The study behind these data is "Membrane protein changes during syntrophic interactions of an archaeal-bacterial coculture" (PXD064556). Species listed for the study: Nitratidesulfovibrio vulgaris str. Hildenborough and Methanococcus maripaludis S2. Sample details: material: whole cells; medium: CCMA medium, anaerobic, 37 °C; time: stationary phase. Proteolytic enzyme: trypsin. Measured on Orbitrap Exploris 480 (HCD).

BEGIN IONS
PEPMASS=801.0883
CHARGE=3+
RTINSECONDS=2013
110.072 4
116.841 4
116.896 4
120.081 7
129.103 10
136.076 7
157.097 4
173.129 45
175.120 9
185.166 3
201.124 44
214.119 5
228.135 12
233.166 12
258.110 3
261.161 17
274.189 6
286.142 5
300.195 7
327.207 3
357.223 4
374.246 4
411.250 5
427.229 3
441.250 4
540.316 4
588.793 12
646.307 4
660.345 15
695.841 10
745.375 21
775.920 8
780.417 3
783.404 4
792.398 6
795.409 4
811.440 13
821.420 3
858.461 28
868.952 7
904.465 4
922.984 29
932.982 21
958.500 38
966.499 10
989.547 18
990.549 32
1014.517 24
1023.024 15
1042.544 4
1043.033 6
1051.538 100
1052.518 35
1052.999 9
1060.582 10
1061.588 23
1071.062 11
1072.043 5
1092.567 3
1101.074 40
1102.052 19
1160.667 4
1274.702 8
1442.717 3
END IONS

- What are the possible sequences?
  SLVGEAEIIVVDRGSTDGTANAAR
P(correct): 99%

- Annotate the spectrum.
  1051.54 = y21++, 173.13 = a2, 201.12 = b2, 1101.07 = y22++, 958.50 = y19++, 922.98 = y18++, 858.46 = y17++, 1014.52 = y20-NH3++, 745.38 = y15++, 660.35 = y7, 1023.02 = y20++, 588.79 = y12++, 695.84 = y14++, 129.10 = internal VG-CO, 175.12 = y1, 300.20 = b3, 1043.03 = b21++, 286.14 = internal VGE, 646.31 = y13++, 157.10 = internal VG, 795.41 = parent-NH3+++, 258.11 = internal GEA

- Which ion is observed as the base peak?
  The peak at m/z 1051.538 comes from y21++, that is, the last 21 residues (GEAEIIVVDRGSTDGTANAAR), charge 2+.